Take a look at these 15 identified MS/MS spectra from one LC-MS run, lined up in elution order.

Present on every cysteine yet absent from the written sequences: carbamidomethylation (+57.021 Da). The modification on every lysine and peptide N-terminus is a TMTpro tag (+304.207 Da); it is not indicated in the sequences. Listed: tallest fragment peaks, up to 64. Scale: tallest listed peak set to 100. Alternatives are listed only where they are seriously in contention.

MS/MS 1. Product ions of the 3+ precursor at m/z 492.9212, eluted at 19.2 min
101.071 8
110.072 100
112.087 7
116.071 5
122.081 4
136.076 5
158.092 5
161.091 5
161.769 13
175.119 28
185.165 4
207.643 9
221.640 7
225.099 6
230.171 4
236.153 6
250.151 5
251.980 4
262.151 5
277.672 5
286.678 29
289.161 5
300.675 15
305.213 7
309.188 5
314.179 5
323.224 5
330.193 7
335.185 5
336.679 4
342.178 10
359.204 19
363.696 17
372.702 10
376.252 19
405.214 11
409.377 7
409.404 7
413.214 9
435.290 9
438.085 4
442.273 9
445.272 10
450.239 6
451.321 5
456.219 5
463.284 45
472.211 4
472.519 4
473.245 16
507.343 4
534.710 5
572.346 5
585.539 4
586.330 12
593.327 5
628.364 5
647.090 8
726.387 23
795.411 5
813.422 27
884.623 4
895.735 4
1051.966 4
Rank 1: ASHSGM(ox)INPSR (prob. 0.99)
Modifications: oxidation on M6
Annotated peaks:
  175.119 y(1)
  262.151 y(2)
  359.204 y(3)
  473.245 y(4)
  586.330 y(5)
  376.252 b(1)
  463.284 b(2)
  300.675 b(3)(2+)
  372.702 b(5)(2+)
  158.092 y(1)-NH3
  342.178 y(3)-NH3
  456.219 y(4)-NH3
  813.422 y(8)-CH4SO
  445.272 b(2)-H2O
  335.185 b(4)-H2O(2+)
  726.387 b(5)-H2O
  363.696 b(5)-H2O(2+)
  435.290 a(2)
  572.346 a(3)
  225.099 SH internal
  110.072 immonium H
  112.087 immonium R-NH3
  305.213 intact tag

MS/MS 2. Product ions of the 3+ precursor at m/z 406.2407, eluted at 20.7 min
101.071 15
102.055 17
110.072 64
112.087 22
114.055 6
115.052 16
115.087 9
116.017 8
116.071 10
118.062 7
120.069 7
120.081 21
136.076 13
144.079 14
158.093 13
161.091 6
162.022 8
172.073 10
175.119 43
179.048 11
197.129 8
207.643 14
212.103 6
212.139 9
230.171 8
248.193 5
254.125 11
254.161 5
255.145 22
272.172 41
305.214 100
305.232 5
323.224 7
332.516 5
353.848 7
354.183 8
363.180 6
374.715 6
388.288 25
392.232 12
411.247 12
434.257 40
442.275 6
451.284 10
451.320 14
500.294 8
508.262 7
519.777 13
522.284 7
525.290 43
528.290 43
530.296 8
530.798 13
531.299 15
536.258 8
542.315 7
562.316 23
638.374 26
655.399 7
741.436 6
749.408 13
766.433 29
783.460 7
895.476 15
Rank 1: EQLNRPR (prob. 0.98)
Modifications: only the fixed ones
Annotated peaks:
  175.119 y(1)
  272.172 y(2)
  542.315 y(4)
  655.399 y(5)
  783.460 y(6)
  392.232 y(6)(2+)
  434.257 b(1)
  562.316 b(2)
  158.093 y(1)-NH3
  254.161 y(2)-H2O
  255.145 y(2)-NH3
  411.247 y(3)-NH3
  525.290 y(4)-NH3
  638.374 y(5)-NH3
  766.433 y(6)-NH3
  101.071 immonium Q
  102.055 immonium E
  112.087 immonium R-NH3
  305.214 intact tag

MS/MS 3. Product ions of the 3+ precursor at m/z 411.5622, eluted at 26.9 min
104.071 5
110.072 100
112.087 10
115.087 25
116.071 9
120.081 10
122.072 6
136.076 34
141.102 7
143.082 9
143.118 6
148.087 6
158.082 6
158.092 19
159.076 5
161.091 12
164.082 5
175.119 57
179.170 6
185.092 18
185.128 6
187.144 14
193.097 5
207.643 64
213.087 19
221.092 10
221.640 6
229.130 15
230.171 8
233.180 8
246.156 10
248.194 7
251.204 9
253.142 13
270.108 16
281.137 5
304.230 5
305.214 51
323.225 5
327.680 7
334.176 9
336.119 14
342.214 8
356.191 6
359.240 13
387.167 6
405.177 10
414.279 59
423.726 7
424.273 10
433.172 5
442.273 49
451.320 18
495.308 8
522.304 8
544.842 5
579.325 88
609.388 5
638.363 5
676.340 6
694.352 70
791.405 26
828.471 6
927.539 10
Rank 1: HPDGYLAR (prob. 0.99)
Modifications: only the fixed ones
Annotated peaks:
  175.119 y(1)
  246.156 y(2)
  359.240 y(3)
  522.304 y(4)
  579.325 y(5)
  694.352 y(6)
  791.405 y(7)
  442.273 b(1)
  221.640 b(1)(2+)
  327.680 b(3)(2+)
  356.191 b(4)(2+)
  158.092 y(1)-NH3
  229.130 y(2)-NH3
  342.214 y(3)-NH3
  253.142 y(4)-NH3(2+)
  676.340 y(6)-H2O
  414.279 a(1)
  185.092 PD-CO internal
  185.128 LA internal
  193.097 GY-CO internal
  213.087 PD internal
  221.092 GY internal
  270.108 PDG internal
  334.176 GYL internal
  336.119 DGY internal
  433.172 PDGY internal
  110.072 immonium H
  112.087 immonium R-NH3
  136.076 immonium Y
  305.214 intact tag

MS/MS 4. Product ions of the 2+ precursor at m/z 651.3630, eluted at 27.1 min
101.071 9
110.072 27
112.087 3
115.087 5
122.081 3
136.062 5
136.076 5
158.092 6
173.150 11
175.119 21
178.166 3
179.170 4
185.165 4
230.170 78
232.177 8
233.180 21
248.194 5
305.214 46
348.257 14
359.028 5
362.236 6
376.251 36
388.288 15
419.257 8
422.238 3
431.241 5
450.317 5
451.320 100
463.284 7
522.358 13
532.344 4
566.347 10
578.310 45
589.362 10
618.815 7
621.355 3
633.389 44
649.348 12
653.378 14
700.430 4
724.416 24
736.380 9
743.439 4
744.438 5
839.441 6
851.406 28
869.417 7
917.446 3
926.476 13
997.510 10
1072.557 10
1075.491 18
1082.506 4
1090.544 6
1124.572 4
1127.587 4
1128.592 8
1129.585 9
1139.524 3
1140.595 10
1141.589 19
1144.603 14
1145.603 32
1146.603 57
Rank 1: ASDASDK (prob. 0.99)
Modifications: only the fixed ones
Annotated peaks:
  451.320 y(1)
  566.347 y(2)
  653.378 y(3)
  724.416 y(4)
  839.441 y(5)
  926.476 y(6)
  376.251 b(1)
  463.284 b(2)
  578.310 b(3)
  649.348 b(4)
  736.380 b(5)
  851.406 b(6)
  348.257 a(1)
  621.355 a(4)
  305.214 intact tag

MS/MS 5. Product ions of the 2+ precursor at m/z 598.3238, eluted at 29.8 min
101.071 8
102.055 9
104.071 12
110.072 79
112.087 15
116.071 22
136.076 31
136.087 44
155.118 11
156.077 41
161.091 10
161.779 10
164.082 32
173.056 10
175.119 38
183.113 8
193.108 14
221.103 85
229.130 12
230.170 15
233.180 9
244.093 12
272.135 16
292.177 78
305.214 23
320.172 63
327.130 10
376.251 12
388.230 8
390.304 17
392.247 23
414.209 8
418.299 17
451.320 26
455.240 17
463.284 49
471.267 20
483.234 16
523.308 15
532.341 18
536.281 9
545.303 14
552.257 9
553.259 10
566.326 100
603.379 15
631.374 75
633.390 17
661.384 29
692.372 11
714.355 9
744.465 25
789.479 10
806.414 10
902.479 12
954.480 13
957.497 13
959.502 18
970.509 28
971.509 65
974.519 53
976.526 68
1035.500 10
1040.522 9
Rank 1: INEM(ox)VNR (prob. 0.90)
Modifications: oxidation on M4
Annotated peaks:
  175.119 y(1)
  388.230 y(3)
  418.299 b(1)
  532.341 b(2)
  661.384 b(3)
  272.135 y(2)-NH3
  471.267 y(4)-CH4SO
  714.355 y(6)-CH4SO
  390.304 a(1)
  633.390 a(3)
  566.326 p-CH4SO(2+)
  102.055 immonium E
  112.087 immonium R-NH3
  305.214 intact tag

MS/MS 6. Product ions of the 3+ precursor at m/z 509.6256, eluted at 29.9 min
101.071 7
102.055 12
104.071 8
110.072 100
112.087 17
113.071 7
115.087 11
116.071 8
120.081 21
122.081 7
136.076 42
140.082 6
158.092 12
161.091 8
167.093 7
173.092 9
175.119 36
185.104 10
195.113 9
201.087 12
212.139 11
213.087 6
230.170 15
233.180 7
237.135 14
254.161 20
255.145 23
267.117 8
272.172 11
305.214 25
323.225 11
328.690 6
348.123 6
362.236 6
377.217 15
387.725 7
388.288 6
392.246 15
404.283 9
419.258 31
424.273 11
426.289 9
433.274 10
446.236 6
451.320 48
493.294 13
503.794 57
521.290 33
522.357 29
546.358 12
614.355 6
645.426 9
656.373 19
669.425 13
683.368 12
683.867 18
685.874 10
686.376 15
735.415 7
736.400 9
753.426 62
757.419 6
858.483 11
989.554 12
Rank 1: SEPRPPISSPR (prob. 0.99)
Modifications: only the fixed ones
Annotated peaks:
  175.119 y(1)
  272.172 y(2)
  446.236 y(4)
  656.373 y(6)
  328.690 y(6)(2+)
  753.426 y(7)
  377.217 y(7)(2+)
  503.794 y(9)(2+)
  392.246 b(1)
  521.290 b(2)
  387.725 b(4)(2+)
  158.092 y(1)-NH3
  254.161 y(2)-H2O
  255.145 y(2)-NH3
  735.415 y(7)-H2O
  736.400 y(7)-NH3
  989.554 y(9)-NH3
  757.419 b(4)-NH3
  493.294 a(2)
  102.055 immonium E
  112.087 immonium R-NH3
  305.214 intact tag

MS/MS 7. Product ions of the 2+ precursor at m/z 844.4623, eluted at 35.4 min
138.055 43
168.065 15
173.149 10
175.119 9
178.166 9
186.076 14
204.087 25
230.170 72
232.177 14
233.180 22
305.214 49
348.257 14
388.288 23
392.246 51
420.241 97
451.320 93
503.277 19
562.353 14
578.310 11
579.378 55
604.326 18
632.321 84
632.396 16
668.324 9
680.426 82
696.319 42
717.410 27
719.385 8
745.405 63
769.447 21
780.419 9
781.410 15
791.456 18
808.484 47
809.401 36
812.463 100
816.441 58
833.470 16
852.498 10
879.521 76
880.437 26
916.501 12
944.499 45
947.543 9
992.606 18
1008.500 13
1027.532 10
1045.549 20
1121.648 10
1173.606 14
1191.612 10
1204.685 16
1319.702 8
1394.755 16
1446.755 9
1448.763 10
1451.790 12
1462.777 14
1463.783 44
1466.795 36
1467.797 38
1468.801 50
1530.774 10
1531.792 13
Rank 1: DM(ox)EIAQTQK (prob. 0.99)
Modifications: oxidation on M2
Annotated peaks:
  451.320 y(1)
  579.378 y(2)
  680.426 y(3)
  808.484 y(4)
  879.521 y(5)
  992.606 y(6)
  1121.648 y(7)
  420.241 b(1)
  696.319 b(3)
  809.401 b(4)
  880.437 b(5)
  1008.500 b(6)
  562.353 y(2)-NH3
  791.456 y(4)-NH3
  1204.685 y(8)-CH4SO
  503.277 b(2)-CH4SO
  632.321 b(3)-CH4SO
  745.405 b(4)-CH4SO
  816.441 b(5)-CH4SO
  944.499 b(6)-CH4SO
  1045.549 b(7)-CH4SO
  1173.606 b(8)-CH4SO
  392.246 a(1)
  668.324 a(3)
  781.410 a(4)
  812.463 p-CH4SO(2+)
  305.214 intact tag

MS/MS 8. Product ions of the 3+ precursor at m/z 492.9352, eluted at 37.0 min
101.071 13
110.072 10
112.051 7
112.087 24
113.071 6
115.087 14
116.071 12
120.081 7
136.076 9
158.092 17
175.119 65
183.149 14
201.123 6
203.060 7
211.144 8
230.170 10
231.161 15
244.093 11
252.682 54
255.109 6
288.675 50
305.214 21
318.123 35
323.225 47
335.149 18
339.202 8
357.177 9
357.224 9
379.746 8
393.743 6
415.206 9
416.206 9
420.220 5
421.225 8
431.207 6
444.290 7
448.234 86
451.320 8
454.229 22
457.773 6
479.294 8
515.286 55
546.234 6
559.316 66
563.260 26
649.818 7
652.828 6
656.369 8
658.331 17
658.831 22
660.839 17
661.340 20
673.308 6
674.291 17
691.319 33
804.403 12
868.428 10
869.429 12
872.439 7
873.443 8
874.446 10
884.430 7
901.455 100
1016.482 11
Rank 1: RDPLQDICR (prob. 0.99)
Modifications: only the fixed ones
Annotated peaks:
  175.119 y(1)
  335.149 y(2)
  448.234 y(3)
  563.260 y(4)
  691.319 y(5)
  804.403 y(6)
  901.455 y(7)
  1016.482 y(8)
  231.161 b(1)(2+)
  288.675 b(2)(2+)
  393.743 b(4)(2+)
  457.773 b(5)(2+)
  515.286 b(6)(2+)
  158.092 y(1)-NH3
  318.123 y(2)-NH3
  431.207 y(3)-NH3
  546.234 y(4)-NH3
  673.308 y(5)-H2O
  674.291 y(5)-NH3
  884.430 y(7)-NH3
  559.316 b(2)-NH3
  656.369 b(3)-NH3
  183.149 PL-CO internal
  211.144 PL internal
  244.093 QD internal
  339.202 PLQ internal
  357.177 LQD internal
  454.229 DPLQ internal
  101.071 immonium Q
  112.087 immonium R-NH3
  305.214 intact tag

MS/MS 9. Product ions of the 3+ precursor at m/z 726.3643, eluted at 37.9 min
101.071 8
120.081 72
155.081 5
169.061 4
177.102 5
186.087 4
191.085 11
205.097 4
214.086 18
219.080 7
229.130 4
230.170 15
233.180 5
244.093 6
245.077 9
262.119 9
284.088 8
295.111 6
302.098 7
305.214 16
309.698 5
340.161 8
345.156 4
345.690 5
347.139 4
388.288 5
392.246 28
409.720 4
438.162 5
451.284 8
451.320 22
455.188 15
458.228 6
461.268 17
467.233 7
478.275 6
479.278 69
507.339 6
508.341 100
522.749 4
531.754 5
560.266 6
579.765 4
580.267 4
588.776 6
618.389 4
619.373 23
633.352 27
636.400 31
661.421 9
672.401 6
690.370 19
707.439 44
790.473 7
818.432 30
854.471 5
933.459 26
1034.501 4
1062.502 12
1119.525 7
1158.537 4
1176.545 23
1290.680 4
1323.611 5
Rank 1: SSPGGQDEGGFM(ox)AQGK (prob. 0.99)
Modifications: oxidation on M12
Annotated peaks:
  451.320 y(1)
  508.341 y(2)
  636.400 y(3)
  707.439 y(4)
  854.471 y(5)
  392.246 b(1)
  479.278 b(2)
  633.352 b(4)
  690.370 b(5)
  818.432 b(6)
  933.459 b(7)
  1062.502 b(8)
  1119.525 b(9)
  1176.545 b(10)
  1323.611 b(11)
  618.389 y(3)-H2O
  619.373 y(3)-NH3
  790.473 y(5)-CH4SO
  461.268 b(2)-H2O
  1158.537 b(10)-H2O
  451.284 a(2)
  1034.501 a(8)
  155.081 PG internal
  177.102 GF-CO internal
  186.087 GQ internal
  191.085 M(ox)A-CO internal
  205.097 GF internal
  219.080 M(ox)A internal
  244.093 QD internal
  245.077 DE internal
  262.119 GGF internal
  284.088 DEG-H2O internal
  295.111 FM(ox) internal
  302.098 DEG internal
  340.161 PGGQ internal
  347.139 M(ox)AQ internal
  455.188 PGGQD internal
  101.071 immonium Q
  120.081 immonium F
  305.214 intact tag

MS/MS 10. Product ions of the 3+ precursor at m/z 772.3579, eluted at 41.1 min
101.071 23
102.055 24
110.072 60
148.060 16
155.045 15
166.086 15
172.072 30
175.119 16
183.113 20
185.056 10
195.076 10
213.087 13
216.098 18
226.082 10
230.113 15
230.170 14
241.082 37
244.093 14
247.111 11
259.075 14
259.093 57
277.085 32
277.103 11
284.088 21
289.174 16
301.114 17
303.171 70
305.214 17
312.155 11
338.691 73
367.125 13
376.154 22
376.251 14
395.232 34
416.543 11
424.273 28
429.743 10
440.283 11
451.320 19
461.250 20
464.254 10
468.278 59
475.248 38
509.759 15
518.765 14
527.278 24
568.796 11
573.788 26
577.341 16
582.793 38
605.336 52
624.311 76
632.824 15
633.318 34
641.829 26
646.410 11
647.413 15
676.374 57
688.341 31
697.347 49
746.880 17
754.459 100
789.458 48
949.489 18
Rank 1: YHALCSQTQVM(ox)EVGNEE (prob. 0.99)
Modifications: oxidation on M11
Annotated peaks:
  148.060 y(1)
  277.103 y(2)
  468.278 b(1)
  605.336 b(2)
  303.171 b(2)(2+)
  676.374 b(3)
  338.691 b(3)(2+)
  789.458 b(4)
  395.232 b(4)(2+)
  949.489 b(5)
  475.248 b(5)(2+)
  518.765 b(6)(2+)
  582.793 b(7)(2+)
  633.318 b(8)(2+)
  697.347 b(9)(2+)
  746.880 b(10)(2+)
  259.093 y(2)-H2O
  509.759 b(6)-H2O(2+)
  573.788 b(7)-H2O(2+)
  624.311 b(8)-H2O(2+)
  688.341 b(9)-H2O(2+)
  440.283 a(1)
  577.341 a(2)
  172.072 GN internal
  216.098 SQ internal
  226.082 NE-H2O internal
  230.113 QT internal
  244.093 NE internal
  247.111 VM(ox) internal
  259.075 M(ox)E-H2O internal
  277.085 M(ox)E internal
  301.114 GNE internal
  376.154 VM(ox)E internal
  101.071 immonium Q
  102.055 immonium E
  110.072 immonium H
  305.214 intact tag

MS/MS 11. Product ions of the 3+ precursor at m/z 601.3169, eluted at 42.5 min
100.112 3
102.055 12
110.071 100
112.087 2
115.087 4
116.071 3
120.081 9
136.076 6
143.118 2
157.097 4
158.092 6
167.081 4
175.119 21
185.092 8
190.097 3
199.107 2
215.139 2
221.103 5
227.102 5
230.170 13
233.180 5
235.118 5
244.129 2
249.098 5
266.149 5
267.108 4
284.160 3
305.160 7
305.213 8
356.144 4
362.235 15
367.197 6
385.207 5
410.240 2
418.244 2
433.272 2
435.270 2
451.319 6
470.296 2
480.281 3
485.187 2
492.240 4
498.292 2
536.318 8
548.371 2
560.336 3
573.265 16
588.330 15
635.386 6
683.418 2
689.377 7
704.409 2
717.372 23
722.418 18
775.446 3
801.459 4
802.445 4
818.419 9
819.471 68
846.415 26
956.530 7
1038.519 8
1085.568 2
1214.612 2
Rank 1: GPEEEHPSVTLFR (prob. 0.99)
Modifications: only the fixed ones
Annotated peaks:
  175.119 y(1)
  435.270 y(3)
  536.318 y(4)
  635.386 y(5)
  722.418 y(6)
  819.471 y(7)
  410.240 y(7)(2+)
  956.530 y(8)
  1085.568 y(9)
  1214.612 y(10)
  362.235 b(1)
  588.330 b(3)
  717.372 b(4)
  846.415 b(5)
  492.240 b(6)(2+)
  158.092 y(1)-NH3
  305.160 y(2)-NH3
  418.244 y(3)-NH3
  704.409 y(6)-H2O
  801.459 y(7)-H2O
  802.445 y(7)-NH3
  560.336 a(3)
  689.377 a(4)
  818.419 a(5)
  157.097 PS-CO internal
  167.081 PS-H2O internal
  185.092 PS internal
  199.107 PE-CO internal
  215.139 TL internal
  227.102 PE internal
  235.118 HP internal
  249.098 EH-H2O internal
  266.149 PSV-H2O internal
  267.108 EH internal
  284.160 PSV internal
  356.144 PEE internal
  385.207 PSVT internal
  485.187 PEEE internal
  498.292 PSVTL internal
  102.055 immonium E
  110.071 immonium H
  112.087 immonium R-NH3
  120.081 immonium F
  305.213 intact tag

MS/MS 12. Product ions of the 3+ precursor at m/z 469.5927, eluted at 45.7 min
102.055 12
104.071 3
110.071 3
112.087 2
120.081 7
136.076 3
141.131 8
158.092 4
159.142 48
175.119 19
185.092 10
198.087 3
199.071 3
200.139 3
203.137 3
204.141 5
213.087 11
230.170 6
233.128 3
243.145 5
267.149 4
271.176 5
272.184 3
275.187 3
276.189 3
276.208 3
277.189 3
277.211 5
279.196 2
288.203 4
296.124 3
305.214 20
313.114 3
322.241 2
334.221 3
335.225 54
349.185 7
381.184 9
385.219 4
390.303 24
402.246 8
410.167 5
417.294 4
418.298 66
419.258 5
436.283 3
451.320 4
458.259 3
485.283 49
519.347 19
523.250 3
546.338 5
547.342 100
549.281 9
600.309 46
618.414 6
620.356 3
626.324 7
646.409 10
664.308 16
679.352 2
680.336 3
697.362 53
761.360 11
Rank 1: LEVPDM(ox)NIR (prob. 0.99)
Modifications: oxidation on M6
Annotated peaks:
  175.119 y(1)
  288.203 y(2)
  402.246 y(3)
  549.281 y(4)
  664.308 y(5)
  761.360 y(6)
  381.184 y(6)(2+)
  418.298 b(1)
  547.342 b(2)
  646.409 b(3)
  158.092 y(1)-NH3
  271.176 y(2)-NH3
  385.219 y(3)-NH3
  485.283 y(4)-CH4SO
  600.309 y(5)-CH4SO
  697.362 y(6)-CH4SO
  349.185 y(6)-CH4SO(2+)
  390.303 a(1)
  519.347 a(2)
  618.414 a(3)
  185.092 PD-CO internal
  213.087 PD internal
  102.055 immonium E
  112.087 immonium R-NH3
  305.214 intact tag

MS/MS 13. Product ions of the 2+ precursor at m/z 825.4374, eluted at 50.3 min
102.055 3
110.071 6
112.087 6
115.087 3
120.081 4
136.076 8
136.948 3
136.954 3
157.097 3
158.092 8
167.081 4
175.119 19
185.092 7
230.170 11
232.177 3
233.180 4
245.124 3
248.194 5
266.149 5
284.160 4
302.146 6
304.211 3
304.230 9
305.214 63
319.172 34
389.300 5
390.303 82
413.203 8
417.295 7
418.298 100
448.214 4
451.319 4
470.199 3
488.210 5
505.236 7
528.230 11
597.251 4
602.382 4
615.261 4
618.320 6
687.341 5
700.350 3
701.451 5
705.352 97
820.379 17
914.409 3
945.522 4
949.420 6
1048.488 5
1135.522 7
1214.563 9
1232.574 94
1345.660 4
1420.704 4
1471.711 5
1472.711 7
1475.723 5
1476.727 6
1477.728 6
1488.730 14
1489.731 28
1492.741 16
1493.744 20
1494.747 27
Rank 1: IPSVEDSLGEGSR (prob. 0.99)
Modifications: only the fixed ones
Annotated peaks:
  175.119 y(1)
  319.172 y(3)
  448.214 y(4)
  505.236 y(5)
  618.320 y(6)
  705.352 y(7)
  820.379 y(8)
  949.420 y(9)
  1048.488 y(10)
  1135.522 y(11)
  1232.574 y(12)
  418.298 b(1)
  602.382 b(3)
  701.451 b(4)
  945.522 b(6)
  158.092 y(1)-NH3
  245.124 y(2)-NH3
  302.146 y(3)-NH3
  488.210 y(5)-NH3
  687.341 y(7)-H2O
  1214.563 y(12)-H2O
  390.303 a(1)
  157.097 PS-CO internal
  167.081 PS-H2O internal
  185.092 PS internal
  266.149 PSV-H2O internal
  284.160 PSV internal
  413.203 PSVE internal
  528.230 PSVED internal
  615.261 PSVEDS internal
  102.055 immonium E
  112.087 immonium R-NH3
  305.214 intact tag

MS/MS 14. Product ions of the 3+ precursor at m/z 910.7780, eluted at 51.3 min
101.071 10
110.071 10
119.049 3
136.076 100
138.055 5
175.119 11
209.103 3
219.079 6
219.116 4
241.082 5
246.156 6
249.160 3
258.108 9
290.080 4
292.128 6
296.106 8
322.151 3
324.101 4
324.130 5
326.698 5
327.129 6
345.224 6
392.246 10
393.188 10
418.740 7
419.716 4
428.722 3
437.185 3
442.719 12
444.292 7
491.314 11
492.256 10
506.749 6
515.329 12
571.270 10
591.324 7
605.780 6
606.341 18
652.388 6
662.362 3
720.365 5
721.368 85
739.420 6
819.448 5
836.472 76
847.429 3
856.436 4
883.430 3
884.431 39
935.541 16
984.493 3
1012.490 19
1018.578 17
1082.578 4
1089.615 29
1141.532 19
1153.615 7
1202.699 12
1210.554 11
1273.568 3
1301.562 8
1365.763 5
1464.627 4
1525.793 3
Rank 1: SVDDYQECYLAM(ox)VPSHAVVAR (prob. 0.99)
Modifications: oxidation on M12
Annotated peaks:
  175.119 y(1)
  246.156 y(2)
  345.224 y(3)
  444.292 y(4)
  515.329 y(5)
  652.388 y(6)
  326.698 y(6)(2+)
  739.420 y(7)
  836.472 y(8)
  418.740 y(8)(2+)
  935.541 y(9)
  1082.578 y(10)
  1153.615 y(11)
  392.246 b(1)
  491.314 b(2)
  606.341 b(3)
  721.368 b(4)
  884.431 b(5)
  1012.490 b(6)
  1141.532 b(7)
  1301.562 b(8)
  1464.627 b(9)
  819.448 y(8)-NH3
  1018.578 y(10)-CH4SO
  1089.615 y(11)-CH4SO
  1202.699 y(12)-CH4SO
  1365.763 y(13)-CH4SO
  1525.793 y(14)-CH4SO
  856.436 a(5)
  984.493 a(6)
  1273.568 a(8)
  209.103 HA internal
  219.079 AM(ox) internal
  258.108 QE internal
  290.080 EC internal
  292.128 YQ internal
  296.106 CY-CO internal
  322.151 PSH internal
  324.101 CY internal
  393.188 PSHA internal
  437.185 CYL internal
  492.256 PSHAV internal
  591.324 PSHAVV internal
  101.071 immonium Q
  110.071 immonium H
  136.076 immonium Y

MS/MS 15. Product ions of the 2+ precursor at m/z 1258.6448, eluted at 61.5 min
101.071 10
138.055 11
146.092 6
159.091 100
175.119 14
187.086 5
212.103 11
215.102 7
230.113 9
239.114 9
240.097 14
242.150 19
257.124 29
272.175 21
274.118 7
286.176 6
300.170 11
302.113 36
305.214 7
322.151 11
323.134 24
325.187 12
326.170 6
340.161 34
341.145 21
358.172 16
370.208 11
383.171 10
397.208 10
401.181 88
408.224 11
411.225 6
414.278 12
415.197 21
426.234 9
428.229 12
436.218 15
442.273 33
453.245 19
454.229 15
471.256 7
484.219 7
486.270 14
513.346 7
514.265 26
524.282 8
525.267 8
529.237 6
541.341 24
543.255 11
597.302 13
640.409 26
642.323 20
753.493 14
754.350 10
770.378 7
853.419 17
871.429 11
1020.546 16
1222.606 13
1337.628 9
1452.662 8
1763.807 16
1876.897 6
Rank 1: HVVLPVDDDSDLNVVASFDR (prob. 0.90)
Modifications: only the fixed ones
Annotated peaks:
  175.119 y(1)
  1020.546 y(9)
  1222.606 y(11)
  1337.628 y(12)
  1452.662 y(13)
  1763.807 y(16)
  1876.897 y(17)
  442.273 b(1)
  541.341 b(2)
  640.409 b(3)
  753.493 b(4)
  414.278 a(1)
  513.346 a(2)
  305.214 intact tag

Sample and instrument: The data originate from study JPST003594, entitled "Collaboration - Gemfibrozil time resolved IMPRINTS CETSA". In terms of species, the sample is from Homo sapiens. Sample details: strain: PC3; fraction: 5. Protease used: trypsin. Mass spectrometer Q Exactive, fragmentation HCD.